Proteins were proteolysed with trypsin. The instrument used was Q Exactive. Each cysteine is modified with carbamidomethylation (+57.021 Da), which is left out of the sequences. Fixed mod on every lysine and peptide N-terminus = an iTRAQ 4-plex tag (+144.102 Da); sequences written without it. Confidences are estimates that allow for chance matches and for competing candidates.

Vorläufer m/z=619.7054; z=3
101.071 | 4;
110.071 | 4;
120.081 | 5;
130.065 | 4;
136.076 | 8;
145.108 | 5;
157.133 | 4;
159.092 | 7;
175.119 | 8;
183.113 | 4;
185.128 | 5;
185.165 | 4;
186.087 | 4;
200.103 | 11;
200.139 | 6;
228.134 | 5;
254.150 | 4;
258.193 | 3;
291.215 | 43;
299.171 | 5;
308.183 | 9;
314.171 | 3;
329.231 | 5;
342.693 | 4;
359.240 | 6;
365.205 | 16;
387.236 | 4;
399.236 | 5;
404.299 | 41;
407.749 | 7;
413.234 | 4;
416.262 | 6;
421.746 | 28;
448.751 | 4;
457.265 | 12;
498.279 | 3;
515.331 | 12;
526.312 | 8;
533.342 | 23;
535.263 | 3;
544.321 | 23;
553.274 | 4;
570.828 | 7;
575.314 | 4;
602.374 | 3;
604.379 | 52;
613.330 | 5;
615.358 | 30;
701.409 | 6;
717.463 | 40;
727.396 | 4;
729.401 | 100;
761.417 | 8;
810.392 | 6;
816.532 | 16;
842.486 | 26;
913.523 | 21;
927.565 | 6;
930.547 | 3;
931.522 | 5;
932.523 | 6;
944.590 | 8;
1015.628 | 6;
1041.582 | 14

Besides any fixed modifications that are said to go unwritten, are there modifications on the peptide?
No, none.

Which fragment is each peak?
101.071,imm. Q
145.108,whole tag
157.133,internal IA-CO
185.128,internal IA
186.087,internal AN
200.103,internal QA
200.139,internal NI-CO
228.134,internal NI
258.193,b1
291.215,y1
299.171,internal ANI
314.171,internal LAE
329.231,b2
404.299,y2
416.262,b3
515.331,y3-H2O
526.312,b4-H2O
533.342,y3
544.321,b4
604.379,y4
615.358,b5
701.409,a6
717.463,y5
729.401,b6
816.532,y6
842.486,b7
913.523,b8
927.565,y7-NH3
944.590,y7
1015.628,y8
1041.582,b9

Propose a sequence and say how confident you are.
* LASQANIAQVLAELK (0.99)

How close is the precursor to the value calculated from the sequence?
Theoretical m/z 619.7064; mass error -1.7 ppm.

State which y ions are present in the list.
y1, y2, y3, y4, y5, y6, y7 and y8.

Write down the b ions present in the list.
b1, b2, b3, b4, b5, b6, b7, b8 and b9.